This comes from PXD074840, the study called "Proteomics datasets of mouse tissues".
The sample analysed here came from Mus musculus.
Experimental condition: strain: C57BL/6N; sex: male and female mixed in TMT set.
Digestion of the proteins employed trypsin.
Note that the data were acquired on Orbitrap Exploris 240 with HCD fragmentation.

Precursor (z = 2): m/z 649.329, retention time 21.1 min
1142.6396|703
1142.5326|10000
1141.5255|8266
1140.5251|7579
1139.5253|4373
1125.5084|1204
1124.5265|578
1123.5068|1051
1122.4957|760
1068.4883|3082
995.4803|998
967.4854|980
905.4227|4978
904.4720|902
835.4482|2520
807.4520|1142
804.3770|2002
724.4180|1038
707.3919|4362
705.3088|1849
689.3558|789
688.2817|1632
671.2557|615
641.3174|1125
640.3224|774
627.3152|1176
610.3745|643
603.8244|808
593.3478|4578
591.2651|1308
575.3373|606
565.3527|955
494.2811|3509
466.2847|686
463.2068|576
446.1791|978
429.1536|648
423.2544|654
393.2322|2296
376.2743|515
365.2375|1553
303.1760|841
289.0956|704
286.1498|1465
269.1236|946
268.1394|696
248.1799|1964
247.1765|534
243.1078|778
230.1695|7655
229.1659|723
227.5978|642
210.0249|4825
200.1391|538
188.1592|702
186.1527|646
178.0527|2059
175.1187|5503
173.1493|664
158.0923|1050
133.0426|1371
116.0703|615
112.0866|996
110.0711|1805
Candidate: (+229.16)-YTVNQC(+57.02)QR
Confidence in the match: confident
Modified residues: a TMT 6/10/11-plex tag on the N-terminus and carbamidomethylation on C6
Formula: C51[13C]4H89N16[15N]O17S
Intensity explained: 47%
Taxon: Mus musculus
Measured neutral mass: 1296.643 Da
Fragment assignments: 112.0866 (imm(R-NH3)) | 133.0426 (imm(C(cam))) | 158.0923 (y1-NH3) | 175.1187 (y1) | 230.1695 (whole tag) | 286.1498 (y2-NH3) | 303.1760 (y2) | 365.2375 (a1) | 393.2322 (b1) | 446.1791 (y3-NH3) | 463.2068 (y3) | 466.2847 (a2) | 494.2811 (b2) | 565.3527 (a3) | 575.3373 (b3-H2O) | 591.2651 (y4) | 593.3478 (b3) | 640.3224 (precursor-H2O 2+) | 688.2817 (y5-NH3) | 705.3088 (y5) | 707.3919 (b4) | 804.3770 (y6) | 807.4520 (a5) | 835.4482 (b5) | 905.4227 (y7) | 967.4854 (a6) | 995.4803 (b6)